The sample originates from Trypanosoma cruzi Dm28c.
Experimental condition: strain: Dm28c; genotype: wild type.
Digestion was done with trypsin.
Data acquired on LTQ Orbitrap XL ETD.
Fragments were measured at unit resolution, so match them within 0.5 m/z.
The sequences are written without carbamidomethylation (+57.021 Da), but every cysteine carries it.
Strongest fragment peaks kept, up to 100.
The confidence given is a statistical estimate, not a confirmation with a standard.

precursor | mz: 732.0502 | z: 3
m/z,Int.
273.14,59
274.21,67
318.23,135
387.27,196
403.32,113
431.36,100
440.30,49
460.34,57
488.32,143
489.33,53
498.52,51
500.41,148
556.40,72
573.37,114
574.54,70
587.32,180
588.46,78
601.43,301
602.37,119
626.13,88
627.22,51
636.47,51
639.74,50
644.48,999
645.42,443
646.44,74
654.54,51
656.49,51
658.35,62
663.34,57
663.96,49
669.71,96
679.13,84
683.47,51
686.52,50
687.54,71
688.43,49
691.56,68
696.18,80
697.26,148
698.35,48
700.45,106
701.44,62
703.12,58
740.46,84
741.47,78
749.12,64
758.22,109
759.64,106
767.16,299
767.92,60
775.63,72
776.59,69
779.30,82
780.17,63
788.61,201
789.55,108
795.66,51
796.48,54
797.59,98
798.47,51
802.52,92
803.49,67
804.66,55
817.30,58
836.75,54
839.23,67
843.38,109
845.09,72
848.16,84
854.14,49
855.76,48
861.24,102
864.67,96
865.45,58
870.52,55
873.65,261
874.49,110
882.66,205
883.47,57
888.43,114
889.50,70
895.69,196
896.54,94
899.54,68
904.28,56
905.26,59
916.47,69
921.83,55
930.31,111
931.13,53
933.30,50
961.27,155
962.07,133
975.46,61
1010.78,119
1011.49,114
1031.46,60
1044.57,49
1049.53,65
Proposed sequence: IGFLGLGTESSTDNSAGSIIVR
Conf.: confident
Theoretical neutral mass: 2193.1277 Da
Precursor error: +0.5 ppm
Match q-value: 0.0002
From protein: Hydroxymethylglutaryl-coenzyme A synthase N-terminal domain-containing protein (TCDM_09531, V5B9Q1)
Protein positions: 78-99
Measured neutral mass: 2193.129 Da
Order not fixed by the main ion series: I1-F3, T8-E9, S11-D13
Annotated peaks:
274.21: y2
318.23: b3
387.27: y3
403.32: a4
431.36: b4
488.32: b5
489.33: b5 M+1
500.41: y4
573.37: a6 or b12-H2O 2+
587.32: y5
588.46: y5 M+1
601.43: b6
602.37: b6 M+1
644.48: y6
645.42: y6 M+1
658.35: b7
740.46: b15 2+
788.61: y16-H2O 2+
797.59: y16 2+
802.52: y8
848.16: b18 2+
870.52: b9-H2O
873.65: y18-H2O 2+
882.66: y18 2+
888.43: b9
889.50: b9 M+1
895.69: b19-H2O 2+
899.54: y9-NH3
916.47: y9
961.27: b20 2+
975.46: b10
1010.78: b21 2+